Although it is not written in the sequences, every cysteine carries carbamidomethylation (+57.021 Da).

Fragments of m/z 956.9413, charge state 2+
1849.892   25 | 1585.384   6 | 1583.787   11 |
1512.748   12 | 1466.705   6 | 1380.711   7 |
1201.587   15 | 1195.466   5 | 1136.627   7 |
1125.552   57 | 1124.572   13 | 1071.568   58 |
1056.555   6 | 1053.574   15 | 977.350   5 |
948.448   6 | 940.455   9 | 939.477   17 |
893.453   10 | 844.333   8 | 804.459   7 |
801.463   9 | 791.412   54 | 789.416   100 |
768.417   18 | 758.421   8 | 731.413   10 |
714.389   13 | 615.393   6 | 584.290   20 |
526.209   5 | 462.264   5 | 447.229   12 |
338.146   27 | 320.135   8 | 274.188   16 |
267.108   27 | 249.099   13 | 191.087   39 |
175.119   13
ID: EHAMGSTM(+15.99)NGIALHGNTR
Reliability: 0.85
Competing matches: none
Modified residues: oxidation on M8
Theoretical neutral mass: 1911.8680 Da
Share of listed intensity explained: 20%
Backbone bonds with an ion: 7 of 17
From protein: Transketolase (tkt, A0ABY3Z9W4)
Position in protein: 435-452
Observed mass: 1911.868 Da
Matched peaks:
y1: 175.119
b2-H2O: 249.099
b2: 267.108
b3-H2O: 320.135
b3: 338.146
y4: 447.229
b5: 526.209
y5: 584.290
y7: 768.417

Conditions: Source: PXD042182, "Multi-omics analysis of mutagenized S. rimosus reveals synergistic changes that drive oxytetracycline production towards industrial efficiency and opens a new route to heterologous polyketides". Organism(s): Streptomyces rimosus subsp. rimosus. Recorded for this sample: material: cells. The proteins were cleaved with trypsin. Instrument = Q Exactive HF. Peaks come from MaxQuant's processed lists, in which most multiply charged fragments are given as 1+.